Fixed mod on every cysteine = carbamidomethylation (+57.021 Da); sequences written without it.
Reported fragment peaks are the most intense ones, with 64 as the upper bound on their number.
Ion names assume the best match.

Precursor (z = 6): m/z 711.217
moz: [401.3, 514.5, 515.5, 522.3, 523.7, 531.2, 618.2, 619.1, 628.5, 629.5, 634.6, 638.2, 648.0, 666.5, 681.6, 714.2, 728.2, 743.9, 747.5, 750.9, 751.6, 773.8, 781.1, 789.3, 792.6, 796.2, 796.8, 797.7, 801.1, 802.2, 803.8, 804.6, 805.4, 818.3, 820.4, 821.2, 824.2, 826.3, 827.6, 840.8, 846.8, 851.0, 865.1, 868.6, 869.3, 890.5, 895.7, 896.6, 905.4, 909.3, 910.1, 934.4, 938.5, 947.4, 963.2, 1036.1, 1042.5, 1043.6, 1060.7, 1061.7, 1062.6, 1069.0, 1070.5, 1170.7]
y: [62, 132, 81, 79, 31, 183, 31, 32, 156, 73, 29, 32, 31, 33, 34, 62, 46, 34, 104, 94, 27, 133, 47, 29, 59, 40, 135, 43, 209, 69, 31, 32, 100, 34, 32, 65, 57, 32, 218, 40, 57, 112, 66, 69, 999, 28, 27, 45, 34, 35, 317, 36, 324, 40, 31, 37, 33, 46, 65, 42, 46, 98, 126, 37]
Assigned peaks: 401.3 y3 | 514.5 y4 | 531.2 y9^2 | 628.5 y5 | 629.5 y5 isotope | 1060.7 y9 | 1061.7 y9 isotope
Shortlist:
- TKDAESTMTVGTYLAQRLVEIGIKNHFVVPGDYNLRLL	fairly high
Calculated monoisotopic mass: 4261.2569 Da
Cleavages seen: 4 of 37
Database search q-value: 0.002
Protein match: Probable pyruvate decarboxylase Pdc101 (pdc101, Q92345)
Protein positions: 2-39
Neutral mass: 4261.258 Da

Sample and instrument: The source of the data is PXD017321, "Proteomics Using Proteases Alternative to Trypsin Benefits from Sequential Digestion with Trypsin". This one is from Schizosaccharomyces pombe OY26. Experimental condition: strain: oy26; material: whole cell lysate; extract: in-gel digest with AspN. Digestion protease: Asp-N. Recorded with CID fragmentation (instrument: LTQ Orbitrap Elite). Fragments were measured at unit resolution, so match them within 0.5 m/z.